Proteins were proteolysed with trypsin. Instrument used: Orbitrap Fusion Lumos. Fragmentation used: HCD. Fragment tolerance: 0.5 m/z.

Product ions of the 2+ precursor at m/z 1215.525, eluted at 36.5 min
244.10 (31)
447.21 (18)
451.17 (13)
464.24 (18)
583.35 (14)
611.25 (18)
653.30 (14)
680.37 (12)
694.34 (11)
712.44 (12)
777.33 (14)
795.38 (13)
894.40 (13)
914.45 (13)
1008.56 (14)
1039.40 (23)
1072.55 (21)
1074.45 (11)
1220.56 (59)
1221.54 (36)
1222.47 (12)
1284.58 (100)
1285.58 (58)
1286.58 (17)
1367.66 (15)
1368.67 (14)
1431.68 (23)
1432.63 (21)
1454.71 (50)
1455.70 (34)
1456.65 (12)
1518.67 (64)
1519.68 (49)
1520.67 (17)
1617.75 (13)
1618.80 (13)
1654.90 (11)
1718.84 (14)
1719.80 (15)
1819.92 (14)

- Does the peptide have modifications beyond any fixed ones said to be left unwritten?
  Yes, the peptide has oxidation on M16.

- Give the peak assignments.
  y5 653.30, y7 914.45, y9 1072.55, y11 1284.58, y12 1431.68, y13 1518.67, y14 1617.75, y15 1718.84, y16 1819.92, b2 244.10, b4 464.24, b5 611.25, b6 712.44, b4-NH3 447.21, b6-H2O 694.34, b7-H2O 795.38, b8-H2O 894.40, a5 583.35, y11 isotope 1285.58, y12 isotope 1432.63, y13 isotope 1519.68, y14 isotope 1618.80, y15 isotope 1719.80

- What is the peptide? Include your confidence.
  DQYGFTTVSFPDSANM[Oxidation]YEDVK
P(correct): 0.99

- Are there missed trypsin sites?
  There are none.